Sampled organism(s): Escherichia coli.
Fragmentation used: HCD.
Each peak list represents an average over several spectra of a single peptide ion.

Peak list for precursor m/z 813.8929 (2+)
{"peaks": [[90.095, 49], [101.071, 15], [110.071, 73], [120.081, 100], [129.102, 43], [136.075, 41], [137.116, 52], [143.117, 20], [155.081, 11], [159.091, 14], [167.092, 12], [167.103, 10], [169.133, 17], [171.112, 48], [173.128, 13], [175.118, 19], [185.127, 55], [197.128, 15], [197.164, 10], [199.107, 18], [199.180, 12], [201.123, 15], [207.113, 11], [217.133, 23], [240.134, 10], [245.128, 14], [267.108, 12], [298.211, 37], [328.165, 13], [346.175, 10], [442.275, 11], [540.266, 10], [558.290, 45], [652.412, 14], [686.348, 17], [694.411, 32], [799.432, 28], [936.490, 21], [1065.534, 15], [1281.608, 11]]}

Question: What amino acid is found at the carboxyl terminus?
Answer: That is arginine (R).

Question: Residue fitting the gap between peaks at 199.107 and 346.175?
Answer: It works out to 147.068, which fits phenylalanine (F) (residue mass 147.068).

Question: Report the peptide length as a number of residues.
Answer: The peptide is 13 residues long.

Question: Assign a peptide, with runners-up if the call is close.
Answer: TPFTDEHLQPFER(+10)
Assignment confidence: secure, 99%

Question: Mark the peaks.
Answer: imm Q 101.071 | imm H 110.071 | imm F 120.081 | a2+ 171.112 | y1+ 185.127 | b2+ 199.107 | int. PF-CO 217.133 | int. PF 245.128 | int. EH 267.108 | b3-H2O+ 328.165 | b3+ 346.175 | y4+ 558.290 | y5+ 686.348 | y6+ 799.432 | y7+ 936.490 | y8+ 1065.534 | y10+ 1281.608

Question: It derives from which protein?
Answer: Type I restriction enzyme EcoKI methylase subunit (hsdM, P08957), residues 391 to 403.

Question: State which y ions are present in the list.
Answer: y1, y4, y5, y6, y7, y8 and y10.

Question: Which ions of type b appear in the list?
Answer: b2 and b3.